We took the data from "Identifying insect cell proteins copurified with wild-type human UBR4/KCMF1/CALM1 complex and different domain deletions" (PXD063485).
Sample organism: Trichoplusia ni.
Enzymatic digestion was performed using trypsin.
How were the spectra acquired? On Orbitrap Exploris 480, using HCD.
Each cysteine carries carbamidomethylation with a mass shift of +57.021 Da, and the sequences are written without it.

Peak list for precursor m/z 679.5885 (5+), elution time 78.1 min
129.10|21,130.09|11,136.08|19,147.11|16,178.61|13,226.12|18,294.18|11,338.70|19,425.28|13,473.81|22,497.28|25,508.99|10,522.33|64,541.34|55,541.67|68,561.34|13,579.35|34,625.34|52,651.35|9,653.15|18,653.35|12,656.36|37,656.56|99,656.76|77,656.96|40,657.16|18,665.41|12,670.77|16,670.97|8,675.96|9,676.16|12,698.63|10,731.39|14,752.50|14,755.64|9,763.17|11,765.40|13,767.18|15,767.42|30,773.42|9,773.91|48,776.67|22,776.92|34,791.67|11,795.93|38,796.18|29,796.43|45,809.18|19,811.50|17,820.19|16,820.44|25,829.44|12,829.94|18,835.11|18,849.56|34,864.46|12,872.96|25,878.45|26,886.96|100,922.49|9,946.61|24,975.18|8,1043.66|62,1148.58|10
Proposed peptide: [Carbamyl]-RSPLQPQQQGRVQPEPPVVSVPPPPKPAIVK, probability 0.35
Neutral mass: 3392.906 Da
Interpreted peaks:
129.10|21 <y1-H2O+>,130.09|11 <y1-NH3+>,136.08|19 <unknown>,147.11|16 <y1+>,178.61|13 <unknown>,226.12|18 <unknown>,294.18|11 <int PPV>,338.70|19 <unknown>,425.28|13 <y8++>,473.81|22 <y9++>,497.28|25 <b4+>,508.99|10 <y15+++>,522.33|64 <y10++>,541.34|55 <y16+++>,541.67|68 <y16+++ iso1>,561.34|13 <unknown>,579.35|34 <int PPVVSV>,625.34|52 <b5+>,651.35|9 <unknown>,653.15|18 <unknown>,653.35|12 <unknown>,656.36|37 <unknown>,656.56|99 <unknown>,656.76|77 <unknown>,656.96|40 <unknown>,657.16|18 <unknown>,665.41|12 <unknown>,670.77|16 <unknown>,670.97|8 <unknown>,675.96|9 <unknown>,676.16|12 <unknown>,698.63|10 <unknown>,731.39|14 <unknown>,752.50|14 <y7+>,755.64|9 <unknown>,763.17|11 <unknown>,765.40|13 <b13-NH3++>,767.18|15 <unknown>,767.42|30 <unknown>,773.42|9 <unknown>,773.91|48 <b13++>,776.67|22 <unknown>,776.92|34 <unknown>,791.67|11 <unknown>,795.93|38 <unknown>,796.18|29 <unknown>,796.43|45 <unknown>,809.18|19 <unknown>,811.50|17 <y16++>,820.19|16 <unknown>,820.44|25 <unknown>,829.44|12 <unknown>,829.94|18 <unknown>,835.11|18 <unknown>,849.56|34 <y8+>,864.46|12 <unknown>,872.96|25 <unknown>,878.45|26 <b15-NH3++>,886.96|100 <b15++>,922.49|9 <unknown>,946.61|24 <y9+>,975.18|8 <unknown>,1043.66|62 <y10+>,1148.58|10 <unknown>